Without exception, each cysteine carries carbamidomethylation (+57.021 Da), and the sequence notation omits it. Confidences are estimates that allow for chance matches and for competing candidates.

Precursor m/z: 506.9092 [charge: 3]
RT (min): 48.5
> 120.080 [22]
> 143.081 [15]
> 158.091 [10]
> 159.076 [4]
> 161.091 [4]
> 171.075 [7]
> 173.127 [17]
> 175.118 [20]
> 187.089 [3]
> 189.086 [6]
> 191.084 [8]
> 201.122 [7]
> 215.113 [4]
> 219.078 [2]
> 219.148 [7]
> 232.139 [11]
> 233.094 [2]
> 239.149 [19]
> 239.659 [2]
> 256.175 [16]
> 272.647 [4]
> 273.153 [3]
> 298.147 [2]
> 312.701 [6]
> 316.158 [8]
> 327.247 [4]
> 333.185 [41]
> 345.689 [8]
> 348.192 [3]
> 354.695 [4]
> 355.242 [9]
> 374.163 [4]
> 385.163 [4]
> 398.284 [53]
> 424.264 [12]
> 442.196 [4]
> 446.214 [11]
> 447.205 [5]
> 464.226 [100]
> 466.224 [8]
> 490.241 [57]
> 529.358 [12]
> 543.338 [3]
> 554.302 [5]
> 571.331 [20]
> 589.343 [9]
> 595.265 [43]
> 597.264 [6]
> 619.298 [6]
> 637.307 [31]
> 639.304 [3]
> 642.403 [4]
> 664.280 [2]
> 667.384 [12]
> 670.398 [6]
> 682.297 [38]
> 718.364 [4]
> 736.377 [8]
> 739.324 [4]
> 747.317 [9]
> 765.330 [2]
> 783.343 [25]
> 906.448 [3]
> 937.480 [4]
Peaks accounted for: 175.118 y1, 232.139 y2, 333.185 y3, 464.226 y4, 595.265 y5, 682.297 y6, 783.343 y7, 736.377 b5, 158.091 y1-NH3, 215.113 y2-NH3, 316.158 y3-NH3, 446.214 y4-H2O, 664.280 y6-H2O, 765.330 y7-H2O, 718.364 b5-H2O, 906.448 b7-H2O, 159.076 int. TG, 161.091 int. TS-CO, 171.075 int. TS-H2O, 189.086 int. TS, 191.084 int. SM-CO, 219.078 int. SM, 233.094 int. MT
Top candidate: [+43.0058]-YPLRYTSMMTGR - 99%
Modifications: carbamylation on the N-terminus; Intensity explained: 46%; Backbone bonds with an ion: 7 of 11; Precursor neutral mass: 1517.706 Da

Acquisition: This sample is of Homo sapiens origin. These are HCD spectra.